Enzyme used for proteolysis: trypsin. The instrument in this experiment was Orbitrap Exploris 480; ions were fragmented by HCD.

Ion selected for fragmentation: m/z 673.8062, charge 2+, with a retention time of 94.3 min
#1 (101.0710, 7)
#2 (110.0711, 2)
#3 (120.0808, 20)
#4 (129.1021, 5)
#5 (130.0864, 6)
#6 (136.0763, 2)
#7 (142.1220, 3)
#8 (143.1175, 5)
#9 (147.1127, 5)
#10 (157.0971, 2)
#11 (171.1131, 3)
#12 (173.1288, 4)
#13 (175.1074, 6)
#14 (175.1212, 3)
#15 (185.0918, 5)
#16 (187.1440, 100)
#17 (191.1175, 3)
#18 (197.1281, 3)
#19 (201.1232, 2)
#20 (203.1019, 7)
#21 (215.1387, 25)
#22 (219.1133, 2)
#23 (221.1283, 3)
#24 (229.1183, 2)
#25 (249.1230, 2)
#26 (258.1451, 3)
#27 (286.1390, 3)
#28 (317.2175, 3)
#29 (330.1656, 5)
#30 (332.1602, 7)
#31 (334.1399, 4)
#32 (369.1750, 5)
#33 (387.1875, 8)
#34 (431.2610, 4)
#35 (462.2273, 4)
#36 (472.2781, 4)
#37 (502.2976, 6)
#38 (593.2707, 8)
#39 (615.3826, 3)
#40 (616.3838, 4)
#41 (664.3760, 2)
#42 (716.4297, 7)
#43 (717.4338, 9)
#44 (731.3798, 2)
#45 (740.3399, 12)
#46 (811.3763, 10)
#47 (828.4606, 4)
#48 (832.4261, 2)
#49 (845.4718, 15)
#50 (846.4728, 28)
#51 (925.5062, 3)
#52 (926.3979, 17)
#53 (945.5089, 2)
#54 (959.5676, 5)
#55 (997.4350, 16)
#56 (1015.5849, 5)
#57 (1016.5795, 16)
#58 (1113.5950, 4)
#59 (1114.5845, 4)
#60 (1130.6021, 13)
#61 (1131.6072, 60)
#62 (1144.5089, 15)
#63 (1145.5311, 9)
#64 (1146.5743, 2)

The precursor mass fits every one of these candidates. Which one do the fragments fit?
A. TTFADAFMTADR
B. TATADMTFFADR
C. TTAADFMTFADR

Chosen: A (TTFADAFMTADR). Ion matches (b and y): 9 for A, 1 for B and 4 for C.

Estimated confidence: 99%
Annotation: 120.08 immonium F; 175.11 a2; 175.12 y1; 185.09 b2-18; 203.10 b2; 332.16 b3-18; 334.14 int. FAD; 462.23 y4; 593.27 y5; 740.34 y6; 811.38 y7; 926.40 y8; 997.44 y9; 1144.51 y10
Further peaks fit a co-eluting peptide: TIDGIETLANGIK (2+), giving 147.11 y1; 215.14 b2; 317.22 y3; 330.17 b3; 387.19 b4; 431.26 y4; 502.30 y5; 615.38 y6; 716.43 y7; 845.47 y8; 1130.60 y11